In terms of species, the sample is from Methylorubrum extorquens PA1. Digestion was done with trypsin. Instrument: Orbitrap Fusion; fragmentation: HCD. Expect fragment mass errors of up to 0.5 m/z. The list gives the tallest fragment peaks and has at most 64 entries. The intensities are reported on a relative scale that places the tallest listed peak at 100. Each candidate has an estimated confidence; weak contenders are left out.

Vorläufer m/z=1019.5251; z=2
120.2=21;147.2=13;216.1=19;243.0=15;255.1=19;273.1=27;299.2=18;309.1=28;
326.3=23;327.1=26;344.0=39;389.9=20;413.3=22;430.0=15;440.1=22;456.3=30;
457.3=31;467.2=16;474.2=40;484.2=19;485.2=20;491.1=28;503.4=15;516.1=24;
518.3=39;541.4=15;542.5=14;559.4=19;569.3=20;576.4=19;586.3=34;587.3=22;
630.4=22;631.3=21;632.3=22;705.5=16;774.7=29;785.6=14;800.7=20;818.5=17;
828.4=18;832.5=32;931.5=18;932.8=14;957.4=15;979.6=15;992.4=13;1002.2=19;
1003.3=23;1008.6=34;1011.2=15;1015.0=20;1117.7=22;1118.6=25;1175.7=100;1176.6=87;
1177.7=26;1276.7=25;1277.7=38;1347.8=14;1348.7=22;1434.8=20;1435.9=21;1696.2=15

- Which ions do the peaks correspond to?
  147.2 → y1 +K
518.3 → y4 +NWA
631.3 → y5 +I
832.5 → y7 +SN
931.5 → y8 +V
1175.7 → y10 +PF
1276.7 → y11 +T
1347.8 → y12 +A
1434.8 → y13 +S
774.7 → y14 2+ +L
216.1 → b2 +TN
273.1 → b3 +G
344.0 → b4 +A
491.1 → b5 +F
255.1 → b3-H2O
326.3 → b4-H2O
327.1 → b4-NH3
474.2 → b5-NH3
586.3 → b6-H2O
576.4 → a6
120.2 → imm F
1176.6 → y10 isotope
1435.9 → y13 isotope

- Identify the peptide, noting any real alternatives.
  1) TNGAFLSATPFVSNINWAK 99%

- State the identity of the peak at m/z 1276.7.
  Ion: y11. m/z: 1276.7. Corresponds to the last 11 residues (TPFVSNINWAK), charge 1+.

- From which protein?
  Dehydrogenase (BK022_18175, A0A1S1P2Q2), residues 354 to 372; number of other genes with the same peptide: 1.

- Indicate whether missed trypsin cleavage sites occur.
  The peptide contains none.

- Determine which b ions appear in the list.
  b2, b3, b4 and b5.